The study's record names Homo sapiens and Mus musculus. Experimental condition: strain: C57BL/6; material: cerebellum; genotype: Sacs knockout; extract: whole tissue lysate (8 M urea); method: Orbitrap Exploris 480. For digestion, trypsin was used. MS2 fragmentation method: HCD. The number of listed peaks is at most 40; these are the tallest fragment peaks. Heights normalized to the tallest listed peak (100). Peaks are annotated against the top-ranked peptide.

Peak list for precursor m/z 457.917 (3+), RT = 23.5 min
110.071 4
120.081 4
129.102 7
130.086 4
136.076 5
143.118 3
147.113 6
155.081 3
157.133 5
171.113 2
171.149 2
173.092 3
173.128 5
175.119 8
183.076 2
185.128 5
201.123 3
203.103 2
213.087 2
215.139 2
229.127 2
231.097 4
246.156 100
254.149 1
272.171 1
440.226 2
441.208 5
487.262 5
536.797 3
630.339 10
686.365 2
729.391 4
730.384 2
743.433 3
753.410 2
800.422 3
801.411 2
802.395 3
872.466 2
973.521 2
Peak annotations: 147.113 is y1, 203.103 is y3^2+, 630.339 is y5, 743.433 is y6, 872.466 is y7, 973.521 is y8, 487.262 is y8^2+, 536.797 is y9^2+, 129.102 is y1-18, 130.086 is y1-17, 183.076 is b2-18, 173.092 is a2
Suggested sequence: EAVVTEIPKEEK (prob. 0.99)
Formula: C60H102N14O22
Monoisotopic mass: 1370.7293 Da
Bonds covered: 7 of 11
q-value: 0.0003
From protein: 60 kDa heat shock protein, mitochondrial (Hspd1, P63038)
Position in protein: 543-554
Organism: Mus musculus
Observed mass: 1370.729 Da